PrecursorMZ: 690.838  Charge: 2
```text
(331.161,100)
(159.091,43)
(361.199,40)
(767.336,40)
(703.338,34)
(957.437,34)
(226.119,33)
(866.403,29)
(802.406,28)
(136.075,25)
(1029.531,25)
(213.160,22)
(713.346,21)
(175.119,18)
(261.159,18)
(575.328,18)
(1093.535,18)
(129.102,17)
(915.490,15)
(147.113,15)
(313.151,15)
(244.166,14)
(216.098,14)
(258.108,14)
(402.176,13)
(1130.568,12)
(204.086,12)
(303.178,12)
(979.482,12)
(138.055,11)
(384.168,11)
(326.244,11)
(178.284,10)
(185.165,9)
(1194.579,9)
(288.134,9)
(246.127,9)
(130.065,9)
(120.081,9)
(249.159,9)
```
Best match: WTNLVTM[+15.9949]SEQR (prob. 99%)
Elemental formula: C58H93N17O20S | Bonds covered: 7 of 10 | Order taken from the database: T6-E9
Peak assignments:
175.119,y1
303.178,y2
767.336,y6
384.168,y6 2+
866.403,y7
979.482,y8
1093.535,y9
1194.579,y10
288.134,b2
402.176,b3
703.338,y6-CH4SO
802.406,y7-CH4SO
915.490,y8-CH4SO
1029.531,y9-CH4SO
159.091,immonium W

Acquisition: Digestion enzyme: trypsin. For these measurements the instrument was Orbitrap Fusion Lumos.